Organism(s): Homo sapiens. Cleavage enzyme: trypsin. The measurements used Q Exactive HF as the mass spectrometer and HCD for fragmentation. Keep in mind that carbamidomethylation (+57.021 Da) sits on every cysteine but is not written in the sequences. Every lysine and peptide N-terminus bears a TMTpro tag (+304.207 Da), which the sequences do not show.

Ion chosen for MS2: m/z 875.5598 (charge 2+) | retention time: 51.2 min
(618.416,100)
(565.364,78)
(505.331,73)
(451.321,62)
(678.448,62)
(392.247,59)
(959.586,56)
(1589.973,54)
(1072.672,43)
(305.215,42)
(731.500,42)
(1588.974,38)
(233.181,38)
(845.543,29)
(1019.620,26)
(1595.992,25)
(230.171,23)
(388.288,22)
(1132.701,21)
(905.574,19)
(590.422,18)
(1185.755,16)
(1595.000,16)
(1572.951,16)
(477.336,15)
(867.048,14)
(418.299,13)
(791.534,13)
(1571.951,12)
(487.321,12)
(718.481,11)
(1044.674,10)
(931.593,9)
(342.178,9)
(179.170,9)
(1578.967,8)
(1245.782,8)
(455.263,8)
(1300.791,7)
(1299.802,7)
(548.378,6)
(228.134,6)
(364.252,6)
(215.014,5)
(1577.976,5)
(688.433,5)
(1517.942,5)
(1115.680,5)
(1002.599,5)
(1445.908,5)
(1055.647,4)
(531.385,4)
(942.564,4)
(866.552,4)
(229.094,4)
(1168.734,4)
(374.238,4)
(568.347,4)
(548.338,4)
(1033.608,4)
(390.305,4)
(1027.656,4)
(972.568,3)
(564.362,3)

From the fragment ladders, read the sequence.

A neutral mass of 1749.105 Da follows from the precursor at m/z 875.5598 with charge 2+.

y fragments, read from the C-terminus, starting with one water and one proton (19.018):
y1 451.321: +432.303 = K(+304.21)
y2 565.364: +114.043 = N
y3 678.448: +113.084 = L/I
y4 791.534: +113.086 = L/I
y5 905.574: +114.040 = N
y6 1019.620: +114.046 = N
y7 1132.701: +113.081 = L/I
y8 1245.782: +113.081 = L/I
From the last y ion up to MH+: 504.33 = a gap (could be L/I + S, or T + V, after taking off the terminal +304.21, in either order)

Take a proton (1.007) as the start and read the b series from the N-terminus:
b1 392.247: +391.240 = S with the terminal +304.21
b2 505.331: +113.084 = L/I
b3 618.416: +113.085 = L/I
b4 731.500: +113.084 = L/I
b5 845.543: +114.043 = N
b6 959.586: +114.043 = N
b7 1072.672: +113.086 = L/I
b8 1185.755: +113.083 = L/I
b9 1299.802: +114.047 = N
Between the last b ion and the whole peptide (MH+ - H2O): 432.30 = K(+304.21)

The matched peptide reads SLILNNIINK and has a calculated mass of 1749.101 Da. Note that the steps do not separate L from I.

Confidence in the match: 99%
Assignments:
228.134	int. LN
229.094	int. NN
305.215	intact tag
342.178	int. LNN
364.252	a1
392.247	b1
451.321	y1
455.263	int. ILNN
477.336	a2
487.321	b2-H2O
505.331	b2
548.338	y2-NH3
565.364	y2
590.422	a3
618.416	b3
678.448	y3
731.500	b4
791.534	y4
845.543	b5
866.552	precursor-H2O^2
867.048	precursor-NH3^2
905.574	y5
931.593	a6
942.564	b6-NH3
959.586	b6
1002.599	y6-NH3
1019.620	y6
1044.674	a7
1055.647	b7-NH3
1072.672	b7
1115.680	y7-NH3
1132.701	y7
1168.734	b8-NH3
1185.755	b8
1245.782	y8
1299.802	b9